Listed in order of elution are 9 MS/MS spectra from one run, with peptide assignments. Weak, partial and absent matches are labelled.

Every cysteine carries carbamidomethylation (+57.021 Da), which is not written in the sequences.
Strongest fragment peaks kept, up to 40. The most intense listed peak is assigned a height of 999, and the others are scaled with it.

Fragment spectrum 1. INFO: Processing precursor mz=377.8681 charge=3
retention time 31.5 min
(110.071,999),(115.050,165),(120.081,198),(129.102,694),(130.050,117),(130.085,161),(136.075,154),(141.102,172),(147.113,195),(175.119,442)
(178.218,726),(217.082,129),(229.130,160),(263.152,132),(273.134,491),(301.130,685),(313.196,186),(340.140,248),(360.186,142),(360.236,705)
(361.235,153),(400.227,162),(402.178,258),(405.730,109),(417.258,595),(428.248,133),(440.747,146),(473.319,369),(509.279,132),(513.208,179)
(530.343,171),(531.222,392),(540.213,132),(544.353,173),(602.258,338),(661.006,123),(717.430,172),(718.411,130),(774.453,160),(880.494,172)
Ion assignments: [(110.071, "Imm-H"), (301.130, "b2"), (417.258, "y2"), (273.134, "a2"), (175.119, "y1"), (531.222, "b4"), (602.258, "b5"), (402.178, "b3"), (513.208, "b4-H2O"), (530.343, "y3"), (400.227, "y2-NH3"), (136.075, "Imm-Y")]
Proposed peptide: HYTEAIK(+114.04)R
Assignment confidence: secure, 99%
Other candidates: none in contention
Bond coverage: 6 of 7
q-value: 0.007
Neutral mass: 1130.582 Da
Order not fixed by the main ion series: H1-Y2

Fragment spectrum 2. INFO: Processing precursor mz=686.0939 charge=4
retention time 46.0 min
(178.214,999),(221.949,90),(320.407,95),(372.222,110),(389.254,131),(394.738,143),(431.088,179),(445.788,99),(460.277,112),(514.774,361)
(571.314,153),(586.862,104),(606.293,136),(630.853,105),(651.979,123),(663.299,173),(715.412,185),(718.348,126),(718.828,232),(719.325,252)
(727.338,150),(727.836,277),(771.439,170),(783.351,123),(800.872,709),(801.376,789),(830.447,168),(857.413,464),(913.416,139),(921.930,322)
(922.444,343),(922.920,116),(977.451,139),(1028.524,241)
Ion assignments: [(801.376, "y13 2+ 13C"), (800.872, "y13 2+"), (857.413, "y14 2+"), (514.774, "b9 2+"), (921.930, "y15 2+"), (719.325, "y12-NH3 2+ 13C"), (1028.524, "b9"), (718.828, "y12-NH3 2+"), (715.412, "y6"), (663.299, "y11 2+"), (771.439, "b7"), (830.447, "y7"), (571.314, "b10 2+"), (727.338, "y12 2+"), (913.416, "y15-NH3 2+"), (977.451, "y16-NH3 2+"), (389.254, "y2"), (372.222, "b3")]
Proposed peptide: KKDQVTAQEIFQDNHEDGPTAKK(+114.04)
Assignment confidence: uncertain, 55%
Other candidates: KKDQVTAQEIFQDNHEDGPTAK(+114.04)K [outside chance, 35%]
The peaks do not settle the modification site.
Neutral mass: 2740.346 Da

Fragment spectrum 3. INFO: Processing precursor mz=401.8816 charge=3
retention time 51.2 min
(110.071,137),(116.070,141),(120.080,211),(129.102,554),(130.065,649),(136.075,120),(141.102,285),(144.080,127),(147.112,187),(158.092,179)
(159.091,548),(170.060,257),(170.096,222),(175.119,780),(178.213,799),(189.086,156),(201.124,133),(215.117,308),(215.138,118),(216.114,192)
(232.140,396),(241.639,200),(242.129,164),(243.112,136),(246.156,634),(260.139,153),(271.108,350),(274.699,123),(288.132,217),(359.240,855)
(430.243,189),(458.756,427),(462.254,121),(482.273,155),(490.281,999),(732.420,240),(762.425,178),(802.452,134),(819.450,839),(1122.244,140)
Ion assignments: [(490.281, "y4"), (359.240, "y3"), (819.450, "y6"), (175.119, "y1"), (246.156, "y2"), (159.091, "Imm-W"), (458.756, "y7 2+"), (732.420, "y5"), (288.132, "b2"), (158.092, "y1-NH3"), (260.139, "a2")]
Proposed peptide: WTPSK(+114.04)MIAR
Assignment confidence: secure, 99%
Other candidates: none in contention
Bond coverage: 7 of 8
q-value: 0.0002
Neutral mass: 1202.623 Da
Order not fixed by the main ion series: W1-T2

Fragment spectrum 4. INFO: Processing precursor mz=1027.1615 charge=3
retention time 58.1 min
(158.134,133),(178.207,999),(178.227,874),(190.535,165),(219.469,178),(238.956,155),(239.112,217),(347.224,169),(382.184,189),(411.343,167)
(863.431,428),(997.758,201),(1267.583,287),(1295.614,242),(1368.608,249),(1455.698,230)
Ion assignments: [(863.431, "y8"), (1267.583, "y12"), (1368.608, "y13"), (1295.614, "b11"), (239.112, "b2"), (347.224, "y3")]
Proposed peptide: THTCQVIIENVSK(+114.04)STSTSEPTTGCSLK
Assignment confidence: uncertain, 60%
Other candidates: none in contention
Neutral mass: 3078.463 Da

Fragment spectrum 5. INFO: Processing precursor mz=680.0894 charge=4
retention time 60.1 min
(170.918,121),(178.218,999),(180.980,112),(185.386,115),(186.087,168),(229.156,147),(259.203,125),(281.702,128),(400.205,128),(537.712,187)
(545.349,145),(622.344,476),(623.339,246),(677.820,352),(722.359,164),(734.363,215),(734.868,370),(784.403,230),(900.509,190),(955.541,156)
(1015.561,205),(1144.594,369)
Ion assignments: [(622.344, "y5"), (734.868, "y11 2+ 13C"), (677.820, "y10 2+"), (734.363, "y11 2+"), (722.359, "b6")]
Proposed peptide: QHLQQSIANMVLSCDK(+114.04)QPHNVR
Assignment confidence: uncertain, 60%
Other candidates: none in contention
Neutral mass: 2716.328 Da

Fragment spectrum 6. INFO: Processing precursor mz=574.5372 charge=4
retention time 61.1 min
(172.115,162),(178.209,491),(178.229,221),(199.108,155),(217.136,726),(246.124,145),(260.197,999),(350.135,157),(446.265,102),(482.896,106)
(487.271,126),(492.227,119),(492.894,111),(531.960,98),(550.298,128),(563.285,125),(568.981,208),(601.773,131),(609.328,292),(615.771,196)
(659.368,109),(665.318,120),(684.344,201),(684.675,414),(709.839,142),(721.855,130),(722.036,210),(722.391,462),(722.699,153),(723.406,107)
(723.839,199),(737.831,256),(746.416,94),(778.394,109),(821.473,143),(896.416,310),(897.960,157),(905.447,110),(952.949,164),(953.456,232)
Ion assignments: [(260.197, "y2"), (217.136, "a2"), (684.675, "y16 3+ 13C"), (896.416, "y15-NH3 2+"), (609.328, "y5"), (737.831, "b11 2+"), (722.036, "y17 3+"), (684.344, "y16 3+"), (350.135, "int. YAD"), (821.473, "y7"), (709.839, "y12 2+"), (487.271, "b3"), (492.227, "b11 3+"), (446.265, "y4")]
Proposed peptide: MLK(+114.04)DKFNECGHVLYADIK
Assignment confidence: favoured, 70%
Other candidates: MLKDK(+114.04)FNECGHVLYADIK [outside chance, 20%]
The peaks do not settle the modification site.
Neutral mass: 2294.120 Da

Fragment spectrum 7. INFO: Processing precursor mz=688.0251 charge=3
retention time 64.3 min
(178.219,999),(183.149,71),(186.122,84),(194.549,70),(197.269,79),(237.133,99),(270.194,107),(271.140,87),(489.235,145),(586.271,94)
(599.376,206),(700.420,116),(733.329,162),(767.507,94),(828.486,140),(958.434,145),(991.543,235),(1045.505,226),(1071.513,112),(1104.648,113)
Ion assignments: [(991.543, "y8"), (599.376, "y5"), (958.434, "b7"), (828.486, "y7"), (700.420, "y6"), (1104.648, "y9"), (1071.513, "b8")]
Proposed peptide: KPDEDMK(+114.04)LYQTPLELK
Assignment confidence: favoured, 80%
Other candidates: K(+114.04)PDEDMKLYQTPLELK [outside chance, 5%]
The peaks do not settle the modification site.
Neutral mass: 2061.053 Da

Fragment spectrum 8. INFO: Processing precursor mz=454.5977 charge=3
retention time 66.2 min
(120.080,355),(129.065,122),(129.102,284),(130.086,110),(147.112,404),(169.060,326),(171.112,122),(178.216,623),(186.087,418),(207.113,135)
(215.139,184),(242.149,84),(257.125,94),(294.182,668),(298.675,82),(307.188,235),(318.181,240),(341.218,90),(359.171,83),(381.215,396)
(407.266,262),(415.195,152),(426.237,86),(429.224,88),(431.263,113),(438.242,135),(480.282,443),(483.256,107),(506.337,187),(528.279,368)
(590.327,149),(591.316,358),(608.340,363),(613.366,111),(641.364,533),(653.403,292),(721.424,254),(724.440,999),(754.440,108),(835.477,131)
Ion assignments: [(294.182, "y2"), (641.364, "b5"), (480.282, "y4"), (147.112, "y1"), (381.215, "y3"), (528.279, "b4"), (608.340, "y5"), (591.316, "y5-NH3"), (120.080, "Imm-F"), (129.102, "y1-H2O"), (721.424, "y6"), (415.195, "int. GDK(+114.04)"), (590.327, "y5-H2O"), (171.112, "b2"), (613.366, "a5"), (130.086, "y1-NH3"), (754.440, "b6"), (341.218, "int. LQV"), (242.149, "int. LQ")]
Proposed peptide: LGDK(+114.04)ILQVSFK
Assignment confidence: secure, 99%
Other candidates: none in contention
Bond coverage: 8 of 10
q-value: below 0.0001
Neutral mass: 1360.771 Da
Order not fixed by the main ion series: L1-G2, D3-K4

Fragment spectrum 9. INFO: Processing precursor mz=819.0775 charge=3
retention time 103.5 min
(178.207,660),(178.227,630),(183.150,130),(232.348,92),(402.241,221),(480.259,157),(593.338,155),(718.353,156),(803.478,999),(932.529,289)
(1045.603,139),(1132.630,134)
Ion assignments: [(803.478, "y7"), (932.529, "y8"), (402.241, "y7 2+"), (480.259, "y4"), (718.353, "b6"), (593.338, "y5"), (1045.603, "y9"), (1132.630, "y10")]
Proposed peptide: SGK(+114.04)MSLIDDDFSLEPLISAFR
Assignment confidence: probable, 90%
Other candidates: none in contention
Bond coverage: 7 of 20
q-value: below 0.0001
Neutral mass: 2454.211 Da
Order not fixed by the main ion series: S1-L6, I7-F11, P15-L16, S18-R21

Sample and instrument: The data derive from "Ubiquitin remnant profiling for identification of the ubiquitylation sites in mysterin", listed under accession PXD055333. The sample analysed here came from Homo sapiens. Sample conditions: strain: HEK293T; material: cells; genotype: mysterin wild type overexpression; extract: K-ε-GG ubiquitin remnant peptide enrichment. Protease: trypsin. Measured on Orbitrap Fusion Lumos (HCD).